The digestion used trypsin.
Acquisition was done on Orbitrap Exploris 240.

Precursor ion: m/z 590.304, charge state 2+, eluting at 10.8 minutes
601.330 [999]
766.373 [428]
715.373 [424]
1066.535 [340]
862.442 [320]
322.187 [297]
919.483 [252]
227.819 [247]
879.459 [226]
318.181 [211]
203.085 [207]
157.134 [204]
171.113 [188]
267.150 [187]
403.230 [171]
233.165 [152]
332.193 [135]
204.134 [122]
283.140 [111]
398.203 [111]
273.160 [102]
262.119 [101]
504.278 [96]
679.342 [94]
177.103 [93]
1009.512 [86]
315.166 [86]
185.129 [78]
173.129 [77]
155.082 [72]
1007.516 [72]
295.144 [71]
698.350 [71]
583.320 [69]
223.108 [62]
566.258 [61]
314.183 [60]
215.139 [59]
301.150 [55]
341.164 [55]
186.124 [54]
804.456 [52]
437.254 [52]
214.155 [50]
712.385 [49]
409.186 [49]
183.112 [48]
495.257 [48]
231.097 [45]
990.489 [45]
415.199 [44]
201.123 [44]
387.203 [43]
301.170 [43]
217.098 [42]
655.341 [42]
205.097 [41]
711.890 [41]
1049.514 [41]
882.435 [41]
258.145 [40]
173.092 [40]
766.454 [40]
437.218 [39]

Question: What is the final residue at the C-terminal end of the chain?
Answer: R, that is, arginine.

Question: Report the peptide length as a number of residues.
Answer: Its length is 10 residues.

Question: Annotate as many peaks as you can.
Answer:
m/z 322.187: y2
m/z 437.218: y3
m/z 566.258: y4
m/z 679.342: y5
m/z 766.373: y6
m/z 879.459: y7
m/z 1007.516: y8
m/z 173.092: b2
m/z 301.150: b3
m/z 990.489: y8-NH3
m/z 495.257: y8-H2O++
m/z 155.082: b2-H2O
m/z 283.140: b3-H2O

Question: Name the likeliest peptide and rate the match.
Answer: ATQISIEDFR (prob. 0.99)
Likely interfering peptide: IGFFNPTAQGK (2+), giving b2 171.113, y2 204.134, b3 318.181, y3 332.193, y4 403.230, y5 504.278, y6 601.330, y7 715.373, y8 862.442, y9 1009.512, y10 1066.535